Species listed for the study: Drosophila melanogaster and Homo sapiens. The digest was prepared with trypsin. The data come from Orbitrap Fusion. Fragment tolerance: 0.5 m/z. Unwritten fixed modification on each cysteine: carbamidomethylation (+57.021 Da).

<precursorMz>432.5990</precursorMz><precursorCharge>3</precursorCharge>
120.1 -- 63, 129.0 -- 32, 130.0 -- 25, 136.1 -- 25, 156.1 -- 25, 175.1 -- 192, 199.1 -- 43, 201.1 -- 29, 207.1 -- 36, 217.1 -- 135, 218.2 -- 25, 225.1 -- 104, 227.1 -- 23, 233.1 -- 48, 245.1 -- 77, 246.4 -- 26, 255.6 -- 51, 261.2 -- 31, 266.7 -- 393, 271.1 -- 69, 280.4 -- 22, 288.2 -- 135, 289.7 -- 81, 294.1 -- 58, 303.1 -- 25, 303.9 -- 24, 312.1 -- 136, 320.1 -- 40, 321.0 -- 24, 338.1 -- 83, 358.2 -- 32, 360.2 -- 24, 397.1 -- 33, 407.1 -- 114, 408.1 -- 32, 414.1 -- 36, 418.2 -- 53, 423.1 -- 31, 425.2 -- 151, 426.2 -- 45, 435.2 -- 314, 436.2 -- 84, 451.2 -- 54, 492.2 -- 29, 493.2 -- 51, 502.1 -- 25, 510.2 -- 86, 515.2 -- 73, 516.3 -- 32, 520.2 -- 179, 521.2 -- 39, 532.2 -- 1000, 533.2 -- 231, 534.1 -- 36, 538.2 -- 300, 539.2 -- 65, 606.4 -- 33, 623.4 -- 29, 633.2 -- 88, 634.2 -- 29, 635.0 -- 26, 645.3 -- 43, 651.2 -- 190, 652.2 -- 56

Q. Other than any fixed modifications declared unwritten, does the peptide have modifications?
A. No, there is none to report.

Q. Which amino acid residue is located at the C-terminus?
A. Arginine, written R.

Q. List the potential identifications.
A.
1. ISHSILLPFLR, confident

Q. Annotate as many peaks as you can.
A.
imm F 120.1
y1 175.1
b2 201.1
y4^2 266.7
y2-NH3 271.1
y2 288.2
b3-H2O 320.1
b3 338.1
b4-H2O 407.1
b4-H2O M+1 408.1
b4 425.2
b4 M+1 426.2
y3 435.2
b5-H2O 520.2
b5-H2O M+1 521.2
y4 532.2
y4 M+1 533.2
b5 538.2
b5 M+1 539.2
y5 645.3
b6 651.2
b6 M+1 652.2

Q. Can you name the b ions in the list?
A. b2, b3, b4, b5 and b6.

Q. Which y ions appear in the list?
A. y1, y2, y3, y4 and y5.